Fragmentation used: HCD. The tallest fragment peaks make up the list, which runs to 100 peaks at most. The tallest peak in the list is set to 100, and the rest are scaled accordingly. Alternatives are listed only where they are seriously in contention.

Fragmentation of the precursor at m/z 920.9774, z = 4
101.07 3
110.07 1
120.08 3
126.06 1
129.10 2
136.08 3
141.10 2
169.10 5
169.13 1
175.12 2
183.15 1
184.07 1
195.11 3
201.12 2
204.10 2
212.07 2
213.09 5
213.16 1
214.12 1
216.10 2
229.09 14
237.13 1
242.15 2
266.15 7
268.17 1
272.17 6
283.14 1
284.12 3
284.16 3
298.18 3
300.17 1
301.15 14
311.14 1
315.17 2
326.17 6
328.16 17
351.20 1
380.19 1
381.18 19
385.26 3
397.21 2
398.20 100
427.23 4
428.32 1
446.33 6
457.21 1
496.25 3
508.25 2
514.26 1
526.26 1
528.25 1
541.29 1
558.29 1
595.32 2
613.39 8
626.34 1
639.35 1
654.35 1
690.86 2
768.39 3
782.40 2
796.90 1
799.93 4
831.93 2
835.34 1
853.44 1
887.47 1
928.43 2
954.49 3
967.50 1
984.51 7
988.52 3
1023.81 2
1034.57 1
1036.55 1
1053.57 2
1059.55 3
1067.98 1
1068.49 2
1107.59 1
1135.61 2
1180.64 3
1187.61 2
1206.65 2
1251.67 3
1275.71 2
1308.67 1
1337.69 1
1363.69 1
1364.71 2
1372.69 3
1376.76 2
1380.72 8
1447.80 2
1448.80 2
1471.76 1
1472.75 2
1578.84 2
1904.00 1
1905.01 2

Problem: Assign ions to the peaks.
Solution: 204.10 y2, 301.15 y3, 398.20 y4, 526.26 y5, 639.35 y6, 988.52 y19^2, 229.09 b2, 328.16 b3, 427.23 b4, 514.26 b5, 984.51 b9, 541.29 b10^2, 1180.64 b11, 1251.67 b12, 626.34 b12^2, 1380.72 b13, 690.86 b13^2, 796.90 b15^2, 853.44 b16^2, 954.49 b18^2, 1364.71 b26^2, 283.14 y3-H2O, 284.12 y3-NH3, 380.19 y4-H2O, 381.18 y4-NH3, 1036.55 y20-NH3^2, 212.07 b2-NH3, 311.14 b3-NH3, 496.25 b5-H2O, 595.32 b6-H2O, 967.50 b9-NH3, 1363.69 b13-NH3, 300.17 a3, 141.10 int PA-CO, 169.10 int PA, 195.11 int PP, 213.09 int PD, 213.16 int VI, 214.12 int NV, 216.10 int TN, 237.13 int VH, 242.15 int LQ, 266.15 int PPA, 268.17 int PVA, 315.17 int TNV, 326.17 int EPV, 397.21 int EPVA, 457.21 int PDIM, 528.25 int PDIMA, 101.07 immonium Q, 110.07 immonium H

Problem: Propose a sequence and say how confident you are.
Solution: NNVVSVNKEPVAEPDIMATN[Deamidated]GVVHVITNVLQPPAN (0.85); NNVVSVNKEPVAEPDIMATNGVVHVITN[Deamidated]VLQPPAN (0.10)

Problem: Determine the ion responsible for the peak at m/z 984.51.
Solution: The ion b9 gives the peak at m/z 984.51; it corresponds to the first 9 residues (NNVVSVNKE), charge 1+.

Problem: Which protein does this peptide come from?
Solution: Transforming growth factor-beta-induced protein ig-h3 (TGFBI, Q15582), residues 603 to 637.

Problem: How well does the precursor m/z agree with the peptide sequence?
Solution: -2.0 ppm, based on a calculated m/z of 920.9793.